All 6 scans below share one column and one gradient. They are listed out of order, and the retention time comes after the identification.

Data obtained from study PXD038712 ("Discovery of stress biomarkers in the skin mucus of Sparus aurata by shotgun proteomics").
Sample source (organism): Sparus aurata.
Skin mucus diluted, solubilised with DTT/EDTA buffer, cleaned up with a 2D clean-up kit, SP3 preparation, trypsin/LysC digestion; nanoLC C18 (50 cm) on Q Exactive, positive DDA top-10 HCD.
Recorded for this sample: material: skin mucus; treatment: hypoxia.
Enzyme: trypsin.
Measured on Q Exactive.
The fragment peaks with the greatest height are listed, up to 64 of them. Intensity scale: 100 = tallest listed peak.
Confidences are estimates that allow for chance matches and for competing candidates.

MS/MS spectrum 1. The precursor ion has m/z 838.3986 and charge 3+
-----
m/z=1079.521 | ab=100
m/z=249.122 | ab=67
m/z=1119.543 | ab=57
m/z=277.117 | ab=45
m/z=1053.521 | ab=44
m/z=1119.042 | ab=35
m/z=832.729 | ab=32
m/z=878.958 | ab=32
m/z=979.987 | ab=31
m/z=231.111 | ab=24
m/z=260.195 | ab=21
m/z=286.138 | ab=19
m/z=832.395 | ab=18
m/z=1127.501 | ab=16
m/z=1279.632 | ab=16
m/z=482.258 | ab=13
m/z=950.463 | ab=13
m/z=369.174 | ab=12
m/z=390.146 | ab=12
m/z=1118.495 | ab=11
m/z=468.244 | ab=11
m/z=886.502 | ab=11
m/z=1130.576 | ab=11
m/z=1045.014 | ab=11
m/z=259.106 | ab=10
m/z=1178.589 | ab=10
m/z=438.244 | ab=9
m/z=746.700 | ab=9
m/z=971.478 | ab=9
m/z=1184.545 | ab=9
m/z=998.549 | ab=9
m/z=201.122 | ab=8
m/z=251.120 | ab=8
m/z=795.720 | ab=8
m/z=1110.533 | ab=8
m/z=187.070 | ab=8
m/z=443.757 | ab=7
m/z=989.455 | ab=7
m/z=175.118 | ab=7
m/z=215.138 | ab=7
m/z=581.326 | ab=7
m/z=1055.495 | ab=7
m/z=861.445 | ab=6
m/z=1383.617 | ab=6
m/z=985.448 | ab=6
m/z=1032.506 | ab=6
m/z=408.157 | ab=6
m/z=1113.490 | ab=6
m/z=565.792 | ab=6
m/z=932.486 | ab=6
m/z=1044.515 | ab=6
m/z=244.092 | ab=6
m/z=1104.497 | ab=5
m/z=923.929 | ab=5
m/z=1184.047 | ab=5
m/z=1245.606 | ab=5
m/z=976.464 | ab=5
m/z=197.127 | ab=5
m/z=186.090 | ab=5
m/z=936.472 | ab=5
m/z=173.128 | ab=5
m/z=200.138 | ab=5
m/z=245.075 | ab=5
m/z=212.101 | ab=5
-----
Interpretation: EFMFSDLRELDEDNIRNELK (90%)
Interpreted peaks: 244.092 is int(NE), 245.075 is int(DE), 249.122 is a2, 259.106 is b2-H2O, 260.195 is y2, 277.117 is b2, 390.146 is b3-H2O, 408.157 is b3, 443.757 is y7 2+, 565.792 is y9 2+, 832.395 is precursor-H2O 3+, 832.729 is precursor-NH3 3+, 878.958 is y14 2+, 886.502 is y7, 936.472 is y15 2+, 971.478 is y16-NH3 2+, 979.987 is y16 2+, 1044.515 is y17-H2O 2+, 1045.014 is y17-NH3 2+, 1053.521 is y17 2+, 1110.533 is y18-NH3 2+, 1118.495 is b18-H2O 2+, 1119.042 is y18 2+, 1119.543 is y18 2+ iso1, 1127.501 is b18 2+, 1130.576 is y9, 1184.047 is b19 2+, 1184.545 is b19 2+ iso1, 1245.606 is y10, 1383.617 is b11
Eluted at 137.9 min

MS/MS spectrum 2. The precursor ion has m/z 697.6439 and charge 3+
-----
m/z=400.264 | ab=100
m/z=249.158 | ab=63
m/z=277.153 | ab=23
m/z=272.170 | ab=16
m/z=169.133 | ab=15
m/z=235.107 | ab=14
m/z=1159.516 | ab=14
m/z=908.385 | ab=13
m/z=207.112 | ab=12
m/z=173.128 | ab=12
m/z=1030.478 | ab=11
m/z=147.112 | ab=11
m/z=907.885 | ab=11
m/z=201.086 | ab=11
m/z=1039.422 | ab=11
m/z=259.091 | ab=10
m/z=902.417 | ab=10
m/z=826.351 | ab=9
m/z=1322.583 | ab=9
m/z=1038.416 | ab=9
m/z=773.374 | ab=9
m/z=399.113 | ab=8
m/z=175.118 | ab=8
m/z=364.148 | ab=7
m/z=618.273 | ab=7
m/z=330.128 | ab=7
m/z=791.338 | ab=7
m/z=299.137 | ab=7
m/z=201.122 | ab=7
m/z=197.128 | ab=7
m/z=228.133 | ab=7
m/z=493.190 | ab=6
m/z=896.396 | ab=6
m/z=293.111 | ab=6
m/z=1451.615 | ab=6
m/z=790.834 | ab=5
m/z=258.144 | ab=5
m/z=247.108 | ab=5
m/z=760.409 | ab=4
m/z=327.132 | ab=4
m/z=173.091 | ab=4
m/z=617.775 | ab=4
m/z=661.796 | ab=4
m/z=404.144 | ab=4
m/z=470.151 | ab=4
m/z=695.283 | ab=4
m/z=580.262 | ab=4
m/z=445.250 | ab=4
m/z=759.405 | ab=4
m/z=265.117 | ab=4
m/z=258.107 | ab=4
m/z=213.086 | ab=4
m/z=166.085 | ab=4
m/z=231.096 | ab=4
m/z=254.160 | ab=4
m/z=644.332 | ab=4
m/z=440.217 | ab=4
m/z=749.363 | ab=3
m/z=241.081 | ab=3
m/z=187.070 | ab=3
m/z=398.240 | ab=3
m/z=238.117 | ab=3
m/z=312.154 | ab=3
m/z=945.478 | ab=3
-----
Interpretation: LYYAEEYEQEEEDPRK (99%)
Interpreted peaks: 147.112 is y1, 173.091 is int(AE-CO), 201.086 is int(AE), 207.112 is int(YA-CO), 213.086 is int(DP), 231.096 is int(EE-CO), 235.107 is int(YA), 241.081 is int(EE-H2O), 249.158 is a2, 254.160 is int(PR), 258.107 is int(EQ), 259.091 is int(EE), 265.117 is int(EY-CO), 277.153 is b2, 293.111 is int(EY), 299.137 is int(YY-CO), 327.132 is int(YY), 330.128 is int(AEE), 364.148 is int(YAE), 400.264 is y3, 440.217 is b3, 493.190 is int(YAEE), 580.262 is y9 2+, 644.332 is y5, 661.796 is y10 2+, 773.374 is y6, 790.834 is y12 2+, 791.338 is y12 2+ iso1, 826.351 is y13 2+, 902.417 is y7, 907.885 is y14 2+, 908.385 is y14 2+ iso1, 1030.478 is y8, 1159.516 is y9, 1322.583 is y10, 1451.615 is y11
Eluted at 59.0 min

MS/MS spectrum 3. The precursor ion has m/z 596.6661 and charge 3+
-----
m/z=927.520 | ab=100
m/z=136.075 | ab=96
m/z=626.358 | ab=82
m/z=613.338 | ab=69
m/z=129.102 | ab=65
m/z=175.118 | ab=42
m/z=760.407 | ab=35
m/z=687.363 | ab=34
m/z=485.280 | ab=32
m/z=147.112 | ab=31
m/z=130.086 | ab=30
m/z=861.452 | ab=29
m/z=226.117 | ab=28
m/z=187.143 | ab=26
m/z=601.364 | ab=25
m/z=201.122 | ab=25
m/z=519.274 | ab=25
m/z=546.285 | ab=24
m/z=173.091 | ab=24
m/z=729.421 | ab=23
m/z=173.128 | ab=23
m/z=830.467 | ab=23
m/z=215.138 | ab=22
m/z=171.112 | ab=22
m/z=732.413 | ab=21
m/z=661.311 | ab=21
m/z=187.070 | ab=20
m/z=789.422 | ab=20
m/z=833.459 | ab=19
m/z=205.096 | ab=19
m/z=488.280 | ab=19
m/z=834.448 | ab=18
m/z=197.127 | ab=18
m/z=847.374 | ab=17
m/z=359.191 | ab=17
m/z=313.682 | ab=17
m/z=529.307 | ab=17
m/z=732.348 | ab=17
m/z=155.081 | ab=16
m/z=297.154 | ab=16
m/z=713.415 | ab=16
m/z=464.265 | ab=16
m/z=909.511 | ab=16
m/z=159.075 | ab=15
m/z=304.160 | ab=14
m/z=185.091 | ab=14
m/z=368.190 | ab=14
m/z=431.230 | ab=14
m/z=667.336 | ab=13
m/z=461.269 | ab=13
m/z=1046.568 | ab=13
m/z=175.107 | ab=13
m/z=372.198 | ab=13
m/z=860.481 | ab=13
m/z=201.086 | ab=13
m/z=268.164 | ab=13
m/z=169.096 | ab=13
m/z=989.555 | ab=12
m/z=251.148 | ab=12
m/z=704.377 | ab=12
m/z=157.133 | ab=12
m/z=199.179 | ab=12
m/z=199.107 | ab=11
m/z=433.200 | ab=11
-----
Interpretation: RNTIQFTPTQIEAIR (99%)
Interpreted peaks: 175.118 is y1, 372.198 is b3, 431.230 is b7 2+, 464.265 is y8 2+, 485.280 is b4, 488.280 is y4, 601.364 is y5, 613.338 is b5, 729.421 is y6, 732.413 is a6, 760.407 is b6, 830.467 is y7, 833.459 is a7, 861.452 is b7, 909.511 is y8-H2O, 927.520 is y8
Eluted at 87.5 min

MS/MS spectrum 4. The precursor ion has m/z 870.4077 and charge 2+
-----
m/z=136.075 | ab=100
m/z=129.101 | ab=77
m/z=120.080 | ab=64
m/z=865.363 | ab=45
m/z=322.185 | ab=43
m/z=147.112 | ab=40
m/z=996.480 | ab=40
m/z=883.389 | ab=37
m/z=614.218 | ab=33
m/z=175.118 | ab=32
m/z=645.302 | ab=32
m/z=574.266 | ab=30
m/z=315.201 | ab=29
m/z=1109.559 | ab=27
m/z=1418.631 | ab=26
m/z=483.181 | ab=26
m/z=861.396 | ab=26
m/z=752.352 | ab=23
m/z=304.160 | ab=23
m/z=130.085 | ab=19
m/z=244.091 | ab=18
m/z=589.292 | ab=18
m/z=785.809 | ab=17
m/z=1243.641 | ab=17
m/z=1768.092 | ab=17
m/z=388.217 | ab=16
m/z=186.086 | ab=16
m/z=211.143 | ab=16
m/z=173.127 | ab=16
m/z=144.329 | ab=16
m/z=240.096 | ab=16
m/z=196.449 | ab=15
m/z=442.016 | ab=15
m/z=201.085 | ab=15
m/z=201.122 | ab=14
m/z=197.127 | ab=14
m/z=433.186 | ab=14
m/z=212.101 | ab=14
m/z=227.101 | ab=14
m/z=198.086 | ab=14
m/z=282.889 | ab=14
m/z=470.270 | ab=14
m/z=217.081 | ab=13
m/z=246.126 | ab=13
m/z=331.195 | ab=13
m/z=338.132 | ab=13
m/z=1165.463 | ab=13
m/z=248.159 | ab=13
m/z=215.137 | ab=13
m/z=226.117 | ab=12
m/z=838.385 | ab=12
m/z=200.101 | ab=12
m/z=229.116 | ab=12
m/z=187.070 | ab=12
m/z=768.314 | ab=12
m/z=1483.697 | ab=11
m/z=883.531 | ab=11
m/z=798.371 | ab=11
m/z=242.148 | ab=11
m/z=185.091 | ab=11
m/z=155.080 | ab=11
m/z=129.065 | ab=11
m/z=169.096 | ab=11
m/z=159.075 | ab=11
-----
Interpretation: QGAENMILMYSNGPSK (99%)
Interpreted peaks: 129.101 is y1-H2O, 130.085 is y1-NH3, 136.075 is imm Y, 147.112 is y1, 186.086 is b2, 240.096 is b3-NH3, 331.195 is y3, 388.217 is y4, 483.181 is b5-NH3, 589.292 is y6, 614.218 is b6-NH3, 752.352 is y7, 861.396 is precursor-H2O 2+, 883.389 is y8, 996.480 is y9, 1109.559 is y10
Eluted at 94.1 min

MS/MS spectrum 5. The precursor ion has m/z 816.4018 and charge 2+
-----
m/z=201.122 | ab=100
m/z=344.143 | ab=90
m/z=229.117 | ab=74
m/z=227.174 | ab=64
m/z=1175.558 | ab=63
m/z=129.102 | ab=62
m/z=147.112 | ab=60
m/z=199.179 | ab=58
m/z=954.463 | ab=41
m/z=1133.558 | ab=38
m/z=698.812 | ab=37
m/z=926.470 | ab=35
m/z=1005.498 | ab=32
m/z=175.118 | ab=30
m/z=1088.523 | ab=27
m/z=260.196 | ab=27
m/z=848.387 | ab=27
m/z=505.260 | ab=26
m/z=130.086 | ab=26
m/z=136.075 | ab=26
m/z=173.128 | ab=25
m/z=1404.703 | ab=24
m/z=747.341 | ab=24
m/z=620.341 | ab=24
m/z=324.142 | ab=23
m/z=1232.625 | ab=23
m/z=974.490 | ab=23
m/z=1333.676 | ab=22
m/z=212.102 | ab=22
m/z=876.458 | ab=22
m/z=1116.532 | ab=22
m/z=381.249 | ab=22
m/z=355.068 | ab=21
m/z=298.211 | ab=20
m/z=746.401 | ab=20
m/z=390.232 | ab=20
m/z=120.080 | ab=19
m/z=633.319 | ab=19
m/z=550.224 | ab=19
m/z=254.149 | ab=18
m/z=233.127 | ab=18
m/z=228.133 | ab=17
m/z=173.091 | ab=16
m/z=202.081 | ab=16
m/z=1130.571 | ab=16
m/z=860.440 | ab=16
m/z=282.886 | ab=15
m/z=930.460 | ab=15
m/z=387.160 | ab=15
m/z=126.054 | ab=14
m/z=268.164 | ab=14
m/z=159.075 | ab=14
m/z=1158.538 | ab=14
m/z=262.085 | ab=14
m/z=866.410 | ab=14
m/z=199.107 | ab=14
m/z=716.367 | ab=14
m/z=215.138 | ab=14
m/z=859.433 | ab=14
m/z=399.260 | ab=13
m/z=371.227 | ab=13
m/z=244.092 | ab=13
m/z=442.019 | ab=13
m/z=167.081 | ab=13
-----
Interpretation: EVDLSNNNLQDSGVK (90%)
Interpreted peaks: 129.102 is y1-H2O, 130.086 is y1-NH3, 147.112 is y1, 201.122 is a2, 229.117 is b2, 344.143 is b3, 390.232 is y4, 505.260 is y5, 633.319 is y6, 746.401 is y7, 860.440 is y8, 974.490 is y9, 1088.523 is y10, 1158.538 is y11-NH3, 1175.558 is y11
Eluted at 73.3 min

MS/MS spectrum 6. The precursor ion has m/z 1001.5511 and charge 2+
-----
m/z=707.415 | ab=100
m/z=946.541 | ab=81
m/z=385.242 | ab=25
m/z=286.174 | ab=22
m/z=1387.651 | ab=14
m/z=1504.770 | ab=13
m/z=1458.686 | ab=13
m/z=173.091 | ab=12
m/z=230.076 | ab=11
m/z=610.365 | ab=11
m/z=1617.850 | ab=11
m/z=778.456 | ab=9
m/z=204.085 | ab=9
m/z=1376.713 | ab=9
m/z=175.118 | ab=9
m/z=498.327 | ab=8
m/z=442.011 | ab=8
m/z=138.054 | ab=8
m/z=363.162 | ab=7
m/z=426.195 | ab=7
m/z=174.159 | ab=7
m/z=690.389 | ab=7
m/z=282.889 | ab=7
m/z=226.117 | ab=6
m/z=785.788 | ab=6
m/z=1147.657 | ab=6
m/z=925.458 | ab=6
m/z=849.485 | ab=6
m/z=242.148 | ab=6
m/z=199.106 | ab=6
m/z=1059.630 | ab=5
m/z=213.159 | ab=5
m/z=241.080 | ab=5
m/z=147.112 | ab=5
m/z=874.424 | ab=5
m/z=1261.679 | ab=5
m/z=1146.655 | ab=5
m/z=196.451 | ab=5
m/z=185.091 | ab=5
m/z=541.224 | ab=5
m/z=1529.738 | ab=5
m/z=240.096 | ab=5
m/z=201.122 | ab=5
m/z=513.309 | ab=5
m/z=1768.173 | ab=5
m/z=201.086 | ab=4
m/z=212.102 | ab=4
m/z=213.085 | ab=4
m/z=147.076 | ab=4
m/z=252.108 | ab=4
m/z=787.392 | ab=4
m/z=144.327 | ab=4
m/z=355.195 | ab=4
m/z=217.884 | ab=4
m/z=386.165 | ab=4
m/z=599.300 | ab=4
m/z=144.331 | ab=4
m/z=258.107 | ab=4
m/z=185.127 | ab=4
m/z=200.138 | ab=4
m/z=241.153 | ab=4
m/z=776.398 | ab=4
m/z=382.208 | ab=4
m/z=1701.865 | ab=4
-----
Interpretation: TAIVIQDDSLPAAPPPQIR (99%)
Interpreted peaks: 173.091 is b2, 175.118 is y1, 185.127 is int(AI), 201.122 is int(SL), 213.159 is int(IV), 226.117 is int(PQ), 242.148 is int(IQ), 286.174 is b3, 385.242 is b4, 498.327 is b5, 513.309 is y4, 610.365 is y5, 690.389 is y6-NH3, 707.415 is y6, 778.456 is y7, 849.485 is y8, 925.458 is b9-H2O, 946.541 is y9, 1059.630 is y10, 1146.655 is y11, 1147.657 is y11 iso1, 1261.679 is y12, 1376.713 is y13, 1504.770 is y14, 1617.850 is y15
Eluted at 103.9 min